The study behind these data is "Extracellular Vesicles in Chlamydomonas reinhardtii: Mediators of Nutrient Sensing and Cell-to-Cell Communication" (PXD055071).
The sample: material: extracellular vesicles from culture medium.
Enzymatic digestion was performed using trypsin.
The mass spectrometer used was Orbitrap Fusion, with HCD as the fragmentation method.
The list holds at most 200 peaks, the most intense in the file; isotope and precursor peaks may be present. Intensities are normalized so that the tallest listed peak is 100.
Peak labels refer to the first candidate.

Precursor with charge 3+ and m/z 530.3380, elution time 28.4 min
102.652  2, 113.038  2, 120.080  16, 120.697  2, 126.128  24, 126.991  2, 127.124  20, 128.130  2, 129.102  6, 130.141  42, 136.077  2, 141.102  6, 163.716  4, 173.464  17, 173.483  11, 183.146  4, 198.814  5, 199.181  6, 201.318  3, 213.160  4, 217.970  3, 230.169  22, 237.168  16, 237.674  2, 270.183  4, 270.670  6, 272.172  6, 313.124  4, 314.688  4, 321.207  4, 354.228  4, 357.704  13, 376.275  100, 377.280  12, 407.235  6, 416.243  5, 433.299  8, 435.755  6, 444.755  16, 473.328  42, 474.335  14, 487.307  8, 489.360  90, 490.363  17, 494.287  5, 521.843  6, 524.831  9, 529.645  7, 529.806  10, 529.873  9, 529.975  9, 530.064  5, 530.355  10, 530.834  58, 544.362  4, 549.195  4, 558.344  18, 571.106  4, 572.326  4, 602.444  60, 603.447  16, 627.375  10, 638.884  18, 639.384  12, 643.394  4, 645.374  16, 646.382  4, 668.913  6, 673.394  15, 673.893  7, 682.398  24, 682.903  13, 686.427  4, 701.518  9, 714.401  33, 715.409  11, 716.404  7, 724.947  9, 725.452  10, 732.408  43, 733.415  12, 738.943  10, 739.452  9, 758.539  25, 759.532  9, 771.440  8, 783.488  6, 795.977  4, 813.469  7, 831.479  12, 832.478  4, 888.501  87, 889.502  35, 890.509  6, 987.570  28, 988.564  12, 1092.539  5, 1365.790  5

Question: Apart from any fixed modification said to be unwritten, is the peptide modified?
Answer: Affirmative: a TMT 6/10/11-plex tag on the N-terminus and a TMT 6/10/11-plex tag on K12.

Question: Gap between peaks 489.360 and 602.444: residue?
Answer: Peak-to-peak difference 113.084; matches leucine or isoleucine (L/I), residue mass 113.084.

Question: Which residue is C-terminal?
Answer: That is lysine (K).

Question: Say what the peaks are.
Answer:
y1: 376.275
y2: 489.360
y3: 602.444
y4: 701.518
y5: 758.539
b3: 487.307
b4: 558.344
b5: 645.374
b6: 732.408
b7: 831.479
b8: 888.501
b9: 987.570
y11-NH3++: 643.394
b5-H2O: 627.375
b6-H2O: 714.401
b7-H2O: 813.469
int VL: 213.160
int GVL: 270.183
tag ion: 230.169
tag reporter: 126.128
tag reporter: 127.124
tag reporter: 128.130
tag reporter: 130.141
y1 iso1: 377.280
y2 iso1: 490.363
y3 iso1: 603.447
b5 iso1: 646.382
b6-H2O iso1: 715.409
b6 iso1: 733.415
b7 iso1: 832.478
b8 iso1: 889.502
b8 iso2: 890.509

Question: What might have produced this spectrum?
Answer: [TMT6plex]-GVTASSVGVLLK[TMT6plex] - 0.99